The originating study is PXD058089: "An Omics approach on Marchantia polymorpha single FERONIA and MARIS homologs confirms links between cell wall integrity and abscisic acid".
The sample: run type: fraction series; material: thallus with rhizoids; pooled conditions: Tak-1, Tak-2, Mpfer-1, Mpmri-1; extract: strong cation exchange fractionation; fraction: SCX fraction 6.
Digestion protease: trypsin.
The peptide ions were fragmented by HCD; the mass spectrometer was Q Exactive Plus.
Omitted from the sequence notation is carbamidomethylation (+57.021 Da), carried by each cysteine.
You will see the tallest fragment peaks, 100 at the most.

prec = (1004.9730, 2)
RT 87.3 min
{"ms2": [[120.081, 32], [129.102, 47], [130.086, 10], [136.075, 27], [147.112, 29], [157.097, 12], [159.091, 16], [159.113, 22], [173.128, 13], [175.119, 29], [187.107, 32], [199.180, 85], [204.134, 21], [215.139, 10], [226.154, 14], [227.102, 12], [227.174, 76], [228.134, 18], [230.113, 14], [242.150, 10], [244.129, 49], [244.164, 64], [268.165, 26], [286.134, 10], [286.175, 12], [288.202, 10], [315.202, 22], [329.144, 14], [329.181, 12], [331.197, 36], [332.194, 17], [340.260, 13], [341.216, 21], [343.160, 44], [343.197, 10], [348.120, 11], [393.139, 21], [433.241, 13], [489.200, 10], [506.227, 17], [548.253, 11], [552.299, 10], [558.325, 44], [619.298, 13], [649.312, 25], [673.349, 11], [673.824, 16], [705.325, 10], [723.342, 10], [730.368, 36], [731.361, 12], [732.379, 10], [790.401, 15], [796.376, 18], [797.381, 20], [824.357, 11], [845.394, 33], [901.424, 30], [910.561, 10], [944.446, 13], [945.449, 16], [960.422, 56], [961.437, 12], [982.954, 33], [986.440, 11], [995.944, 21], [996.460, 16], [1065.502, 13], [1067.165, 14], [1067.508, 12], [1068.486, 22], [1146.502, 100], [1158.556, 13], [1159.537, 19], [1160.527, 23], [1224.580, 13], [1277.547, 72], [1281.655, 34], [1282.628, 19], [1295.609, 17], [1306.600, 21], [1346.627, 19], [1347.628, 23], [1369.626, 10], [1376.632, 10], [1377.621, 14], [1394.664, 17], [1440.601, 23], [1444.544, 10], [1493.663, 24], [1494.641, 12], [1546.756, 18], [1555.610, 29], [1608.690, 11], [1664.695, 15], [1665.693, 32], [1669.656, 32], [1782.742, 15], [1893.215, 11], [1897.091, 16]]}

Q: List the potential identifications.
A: {"LILNDYMWDDGN[Deamidated]NLSPK": "very likely, 95%"}

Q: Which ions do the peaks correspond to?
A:
- y1-H2O, 129.102
- y1-NH3, 130.086
- imm Y, 136.075
- y1, 147.112
- imm W, 159.091
- a2, 199.180
- y2-H2O, 226.154
- b2, 227.174
- y2, 244.164
- y3, 331.197
- b3, 340.260
- internal-ILN, 341.216
- internal-LND, 343.160
- internal-NDY, 393.139
- b5-NH3, 552.299
- y5, 558.325
- y6, 673.349
- y7, 730.368
- b6, 732.379
- y8, 845.394
- y9, 960.422
- precursor-NH3++, 996.460
- y10, 1146.502
- y11, 1277.547
- y12, 1440.601
- y13, 1555.610
- y14, 1669.656
- y15, 1782.742

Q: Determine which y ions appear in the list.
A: y1, y2, y3, y5, y6, y7, y8, y9, y10, y11, y12, y13, y14 and y15.

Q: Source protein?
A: Proteasome subunit beta (AXG93_3457s1260, A0A176VZG3), residues 153 to 169 (other genes whose proteins hold it: 1).